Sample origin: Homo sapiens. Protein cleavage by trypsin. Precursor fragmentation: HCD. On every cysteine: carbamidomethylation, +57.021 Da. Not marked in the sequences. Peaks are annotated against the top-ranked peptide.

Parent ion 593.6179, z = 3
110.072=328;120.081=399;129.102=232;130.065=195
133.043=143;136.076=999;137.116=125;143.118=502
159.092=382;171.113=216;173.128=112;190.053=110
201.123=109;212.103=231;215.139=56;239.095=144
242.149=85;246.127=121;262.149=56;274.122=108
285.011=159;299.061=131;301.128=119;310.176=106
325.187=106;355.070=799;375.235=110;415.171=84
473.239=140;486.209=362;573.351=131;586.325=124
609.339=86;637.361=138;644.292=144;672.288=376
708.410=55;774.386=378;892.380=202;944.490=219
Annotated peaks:
110.072 → H immonium
129.102 → y1-H2O
136.076 → Y immonium
143.118 → GL-CO internal
159.092 → W immonium
171.113 → GL internal
301.128 → b2
310.176 → y2
415.171 → b3
473.239 → y3
486.209 → b4
586.325 → y4
644.292 → a5
672.288 → b5
774.386 → y6
892.380 → b7
944.490 → y8
Candidate peptides: {"HYNAWYGLGMIYYK": "99%"}
Mods: none
Elemental formula: C87H115N19O20S
Monoisotopic mass: 1777.8286 Da
Source protein: Cell division cycle protein 27 homolog (CDC27, P30260)
Residues: 634-647
Organism: Homo sapiens
Precursor neutral mass: 1777.832 Da